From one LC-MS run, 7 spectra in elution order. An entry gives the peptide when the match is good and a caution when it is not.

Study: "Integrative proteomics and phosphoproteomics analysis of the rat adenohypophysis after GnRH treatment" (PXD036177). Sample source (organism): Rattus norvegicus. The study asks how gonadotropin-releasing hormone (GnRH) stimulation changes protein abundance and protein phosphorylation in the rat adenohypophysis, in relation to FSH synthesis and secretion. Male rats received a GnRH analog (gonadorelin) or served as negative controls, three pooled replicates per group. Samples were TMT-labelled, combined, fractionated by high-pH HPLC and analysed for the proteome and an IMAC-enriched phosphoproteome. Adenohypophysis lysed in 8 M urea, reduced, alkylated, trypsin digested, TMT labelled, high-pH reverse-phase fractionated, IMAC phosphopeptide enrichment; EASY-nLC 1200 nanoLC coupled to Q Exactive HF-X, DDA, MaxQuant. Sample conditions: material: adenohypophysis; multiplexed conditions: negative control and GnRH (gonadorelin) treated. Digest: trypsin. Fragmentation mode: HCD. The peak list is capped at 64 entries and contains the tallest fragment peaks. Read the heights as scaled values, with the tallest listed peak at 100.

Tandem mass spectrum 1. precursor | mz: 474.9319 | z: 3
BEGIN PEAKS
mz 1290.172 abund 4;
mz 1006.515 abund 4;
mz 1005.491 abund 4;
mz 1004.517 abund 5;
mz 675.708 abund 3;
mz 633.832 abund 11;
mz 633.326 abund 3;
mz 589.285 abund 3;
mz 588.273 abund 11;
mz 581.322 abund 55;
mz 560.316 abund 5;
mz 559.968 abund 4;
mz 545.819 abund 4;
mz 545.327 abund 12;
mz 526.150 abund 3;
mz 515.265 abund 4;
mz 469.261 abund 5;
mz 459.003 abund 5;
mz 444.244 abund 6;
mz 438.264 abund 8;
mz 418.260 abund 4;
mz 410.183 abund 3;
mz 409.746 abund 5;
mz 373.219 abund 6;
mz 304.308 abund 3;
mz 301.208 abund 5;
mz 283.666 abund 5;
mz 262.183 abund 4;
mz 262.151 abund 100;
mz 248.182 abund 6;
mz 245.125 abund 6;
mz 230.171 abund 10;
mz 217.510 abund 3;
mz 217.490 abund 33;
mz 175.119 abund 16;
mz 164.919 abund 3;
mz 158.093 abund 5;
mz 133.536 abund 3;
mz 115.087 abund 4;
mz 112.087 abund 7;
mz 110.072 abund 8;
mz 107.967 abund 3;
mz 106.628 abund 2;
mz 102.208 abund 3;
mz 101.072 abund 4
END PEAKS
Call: (+229.16)-AHQLRPNDSR (confidence 0.85)
Protein match: Cell division cycle 23 (Cdc23, A0A8I6AB31)
Organism: Rattus norvegicus
Measured neutral mass: 1421.774 Da
Annotated peaks:
  101.072 imm Q
  110.072 imm H
  112.087 imm R-NH3
  158.093 y1-NH3
  175.119 y1
  230.171 tag ion
  245.125 y2-NH3
  262.151 y2
  283.666 b3(2+)
  301.208 b1
  409.746 b5-NH3(2+)
  418.260 b5(2+)
  438.264 b2
  581.322 b8(2+)
  588.273 y5

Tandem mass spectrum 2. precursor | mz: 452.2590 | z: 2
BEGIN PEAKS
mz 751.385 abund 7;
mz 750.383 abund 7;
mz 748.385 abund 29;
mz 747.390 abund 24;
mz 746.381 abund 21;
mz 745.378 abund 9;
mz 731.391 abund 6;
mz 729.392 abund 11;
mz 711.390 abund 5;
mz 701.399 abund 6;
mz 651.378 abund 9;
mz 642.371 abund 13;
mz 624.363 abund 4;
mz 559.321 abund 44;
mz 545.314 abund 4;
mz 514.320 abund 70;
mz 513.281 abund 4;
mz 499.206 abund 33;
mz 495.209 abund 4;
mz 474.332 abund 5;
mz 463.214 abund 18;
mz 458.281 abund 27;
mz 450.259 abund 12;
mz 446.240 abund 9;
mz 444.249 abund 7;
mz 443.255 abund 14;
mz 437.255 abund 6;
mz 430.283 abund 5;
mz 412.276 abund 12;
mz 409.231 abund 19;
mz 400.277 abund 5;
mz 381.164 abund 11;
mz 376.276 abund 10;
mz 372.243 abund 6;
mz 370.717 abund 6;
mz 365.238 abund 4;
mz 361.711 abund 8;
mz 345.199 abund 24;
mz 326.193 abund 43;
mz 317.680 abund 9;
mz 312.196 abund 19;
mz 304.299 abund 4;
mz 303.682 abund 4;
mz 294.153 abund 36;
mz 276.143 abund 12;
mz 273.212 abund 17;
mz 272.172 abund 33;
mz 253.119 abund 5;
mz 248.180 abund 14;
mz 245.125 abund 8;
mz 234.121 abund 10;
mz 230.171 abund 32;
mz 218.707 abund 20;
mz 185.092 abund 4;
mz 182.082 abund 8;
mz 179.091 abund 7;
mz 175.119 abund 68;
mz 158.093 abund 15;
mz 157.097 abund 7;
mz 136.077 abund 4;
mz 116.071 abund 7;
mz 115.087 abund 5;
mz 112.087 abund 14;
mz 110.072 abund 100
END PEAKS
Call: not identified
Measured neutral mass: 902.503 Da

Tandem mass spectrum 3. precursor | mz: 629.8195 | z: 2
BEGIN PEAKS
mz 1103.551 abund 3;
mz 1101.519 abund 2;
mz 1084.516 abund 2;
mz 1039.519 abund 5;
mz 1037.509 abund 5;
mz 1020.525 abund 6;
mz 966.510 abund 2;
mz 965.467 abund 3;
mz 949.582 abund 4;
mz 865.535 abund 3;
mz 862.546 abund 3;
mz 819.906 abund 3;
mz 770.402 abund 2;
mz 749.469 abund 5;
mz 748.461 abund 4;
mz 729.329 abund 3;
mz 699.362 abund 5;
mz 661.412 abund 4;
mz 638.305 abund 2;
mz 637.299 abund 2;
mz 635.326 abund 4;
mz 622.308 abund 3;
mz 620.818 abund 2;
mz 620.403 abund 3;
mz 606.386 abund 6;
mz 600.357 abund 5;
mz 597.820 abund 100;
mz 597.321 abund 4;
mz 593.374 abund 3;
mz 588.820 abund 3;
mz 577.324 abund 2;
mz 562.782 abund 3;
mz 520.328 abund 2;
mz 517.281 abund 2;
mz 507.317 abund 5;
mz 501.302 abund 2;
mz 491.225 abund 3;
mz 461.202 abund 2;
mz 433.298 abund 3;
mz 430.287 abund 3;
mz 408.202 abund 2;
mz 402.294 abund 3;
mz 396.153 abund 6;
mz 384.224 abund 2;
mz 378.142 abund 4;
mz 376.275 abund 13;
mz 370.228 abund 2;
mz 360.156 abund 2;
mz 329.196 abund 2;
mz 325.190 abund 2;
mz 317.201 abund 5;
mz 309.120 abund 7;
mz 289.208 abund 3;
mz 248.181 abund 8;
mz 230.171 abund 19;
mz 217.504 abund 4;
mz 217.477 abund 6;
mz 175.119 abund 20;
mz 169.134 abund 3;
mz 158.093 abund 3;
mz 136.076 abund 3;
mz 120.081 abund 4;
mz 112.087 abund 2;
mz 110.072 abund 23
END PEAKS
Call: no peptide assigned
Measured neutral mass: 1257.624 Da

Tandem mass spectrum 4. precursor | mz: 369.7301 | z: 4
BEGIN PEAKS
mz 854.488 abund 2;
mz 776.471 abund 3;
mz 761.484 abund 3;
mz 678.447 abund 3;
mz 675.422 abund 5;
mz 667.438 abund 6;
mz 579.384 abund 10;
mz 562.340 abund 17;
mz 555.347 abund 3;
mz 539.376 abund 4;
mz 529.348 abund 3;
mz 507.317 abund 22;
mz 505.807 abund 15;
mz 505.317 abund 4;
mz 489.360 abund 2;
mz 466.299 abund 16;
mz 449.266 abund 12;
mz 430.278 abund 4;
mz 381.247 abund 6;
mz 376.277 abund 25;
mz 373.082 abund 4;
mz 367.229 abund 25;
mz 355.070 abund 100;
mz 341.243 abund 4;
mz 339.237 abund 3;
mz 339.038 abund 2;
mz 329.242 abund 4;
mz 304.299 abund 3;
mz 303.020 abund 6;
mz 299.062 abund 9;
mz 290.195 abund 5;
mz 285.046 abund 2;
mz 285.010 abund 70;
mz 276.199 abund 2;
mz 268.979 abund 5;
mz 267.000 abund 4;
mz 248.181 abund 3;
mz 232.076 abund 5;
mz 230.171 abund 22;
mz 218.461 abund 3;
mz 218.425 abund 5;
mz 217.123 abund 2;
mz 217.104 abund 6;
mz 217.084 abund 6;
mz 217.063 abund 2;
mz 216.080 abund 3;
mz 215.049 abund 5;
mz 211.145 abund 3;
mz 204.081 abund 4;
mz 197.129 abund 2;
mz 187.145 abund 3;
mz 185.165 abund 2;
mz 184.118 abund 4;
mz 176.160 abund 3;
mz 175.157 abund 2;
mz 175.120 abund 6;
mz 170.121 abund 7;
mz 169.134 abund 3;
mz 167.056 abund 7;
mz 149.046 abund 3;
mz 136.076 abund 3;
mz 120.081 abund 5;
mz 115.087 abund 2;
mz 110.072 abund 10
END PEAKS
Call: (+229.16)-HVRNIHNK(+229.16) (confidence 0.30)
Measured neutral mass: 1474.891 Da
Annotated peaks:
  110.072 imm H
  184.118 b1(2+)
  230.171 tag ion
  339.237 a1
  367.229 b1
  376.277 y1
  466.299 b2
  505.807 y6(2+)
  555.347 y7(2+)

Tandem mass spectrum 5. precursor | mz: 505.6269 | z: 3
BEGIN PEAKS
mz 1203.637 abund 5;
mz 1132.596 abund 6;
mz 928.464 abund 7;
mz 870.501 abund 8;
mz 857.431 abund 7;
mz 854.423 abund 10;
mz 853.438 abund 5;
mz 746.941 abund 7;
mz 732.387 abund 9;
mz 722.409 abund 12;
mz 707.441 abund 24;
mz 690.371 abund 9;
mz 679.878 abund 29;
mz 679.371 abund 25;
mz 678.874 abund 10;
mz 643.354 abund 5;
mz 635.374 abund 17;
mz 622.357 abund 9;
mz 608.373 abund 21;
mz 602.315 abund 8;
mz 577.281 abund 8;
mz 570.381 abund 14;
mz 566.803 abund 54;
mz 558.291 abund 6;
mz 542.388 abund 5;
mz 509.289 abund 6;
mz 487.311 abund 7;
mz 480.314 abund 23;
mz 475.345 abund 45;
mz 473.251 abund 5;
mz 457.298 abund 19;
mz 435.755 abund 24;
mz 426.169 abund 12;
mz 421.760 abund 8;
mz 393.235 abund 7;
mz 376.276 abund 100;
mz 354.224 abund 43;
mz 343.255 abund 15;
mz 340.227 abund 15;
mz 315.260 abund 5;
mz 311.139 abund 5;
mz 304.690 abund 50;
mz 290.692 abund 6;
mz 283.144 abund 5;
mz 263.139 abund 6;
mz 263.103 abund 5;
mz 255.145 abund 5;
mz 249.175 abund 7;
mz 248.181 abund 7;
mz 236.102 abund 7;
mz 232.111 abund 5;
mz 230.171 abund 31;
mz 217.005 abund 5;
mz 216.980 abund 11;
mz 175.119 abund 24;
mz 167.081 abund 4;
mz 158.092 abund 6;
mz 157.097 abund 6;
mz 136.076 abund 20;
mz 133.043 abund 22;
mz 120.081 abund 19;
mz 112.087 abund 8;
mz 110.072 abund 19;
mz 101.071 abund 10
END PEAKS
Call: (+229.16)-LQHVPPDIGGPR (confidence 0.40)
Measured neutral mass: 1513.859 Da
Annotated peaks:
  101.071 imm Q
  110.072 imm H
  112.087 imm R-NH3
  158.092 y1-NH3
  175.119 y1
  230.171 tag ion
  255.145 y2-NH3
  304.690 b3(2+)
  315.260 a1
  343.255 b1
  354.224 b4(2+)
  608.373 b3
  622.357 b10(2+)
  707.441 b4
Likely interfering peptide: (+229.16)-LHQVYFDAPSC(+57.02)VK(+229.16), 4+, precursor 506.28. Ions: y1 376.276, y2 475.345, b2 480.314, y3 635.374, y4 722.409, b5 870.501, b7 1132.596, b8 1203.637

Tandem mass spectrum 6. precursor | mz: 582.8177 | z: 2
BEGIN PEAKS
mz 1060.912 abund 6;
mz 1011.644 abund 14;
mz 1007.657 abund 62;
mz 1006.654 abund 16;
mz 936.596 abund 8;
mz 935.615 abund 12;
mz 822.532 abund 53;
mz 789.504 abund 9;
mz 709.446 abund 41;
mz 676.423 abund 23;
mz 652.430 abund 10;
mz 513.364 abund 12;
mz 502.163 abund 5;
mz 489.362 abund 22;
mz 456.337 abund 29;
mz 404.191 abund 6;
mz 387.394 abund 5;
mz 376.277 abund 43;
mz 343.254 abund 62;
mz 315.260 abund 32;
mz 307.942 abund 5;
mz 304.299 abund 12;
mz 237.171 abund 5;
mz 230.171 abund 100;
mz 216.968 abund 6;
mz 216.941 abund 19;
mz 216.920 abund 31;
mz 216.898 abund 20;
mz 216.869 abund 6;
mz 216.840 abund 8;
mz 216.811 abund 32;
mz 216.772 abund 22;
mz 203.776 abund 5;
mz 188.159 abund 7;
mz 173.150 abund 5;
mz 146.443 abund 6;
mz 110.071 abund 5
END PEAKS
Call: unidentified
Measured neutral mass: 1163.621 Da

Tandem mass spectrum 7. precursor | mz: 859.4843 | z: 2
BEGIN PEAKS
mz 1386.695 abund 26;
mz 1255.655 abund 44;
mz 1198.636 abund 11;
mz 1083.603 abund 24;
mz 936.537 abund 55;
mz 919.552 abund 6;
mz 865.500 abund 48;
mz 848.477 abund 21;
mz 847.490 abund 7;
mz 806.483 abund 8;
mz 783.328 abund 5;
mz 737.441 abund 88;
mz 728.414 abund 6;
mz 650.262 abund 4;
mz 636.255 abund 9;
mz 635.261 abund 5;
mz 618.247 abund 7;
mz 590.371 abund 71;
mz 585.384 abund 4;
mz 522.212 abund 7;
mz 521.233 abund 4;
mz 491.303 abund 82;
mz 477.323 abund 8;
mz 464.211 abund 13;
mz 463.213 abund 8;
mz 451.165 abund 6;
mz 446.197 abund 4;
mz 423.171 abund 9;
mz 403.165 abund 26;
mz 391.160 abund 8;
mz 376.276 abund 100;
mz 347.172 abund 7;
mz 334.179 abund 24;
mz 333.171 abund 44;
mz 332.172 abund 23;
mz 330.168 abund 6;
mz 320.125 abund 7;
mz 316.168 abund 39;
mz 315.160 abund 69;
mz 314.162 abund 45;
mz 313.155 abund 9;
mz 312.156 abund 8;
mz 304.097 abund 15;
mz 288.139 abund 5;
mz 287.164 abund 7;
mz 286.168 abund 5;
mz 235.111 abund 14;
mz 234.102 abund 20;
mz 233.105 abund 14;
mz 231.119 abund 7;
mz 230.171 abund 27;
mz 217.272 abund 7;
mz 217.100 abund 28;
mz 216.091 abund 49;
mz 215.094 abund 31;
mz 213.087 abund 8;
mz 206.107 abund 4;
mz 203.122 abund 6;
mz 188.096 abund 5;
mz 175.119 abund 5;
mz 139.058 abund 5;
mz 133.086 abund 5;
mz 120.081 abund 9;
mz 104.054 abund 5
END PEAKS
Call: no confident match
Measured neutral mass: 1716.954 Da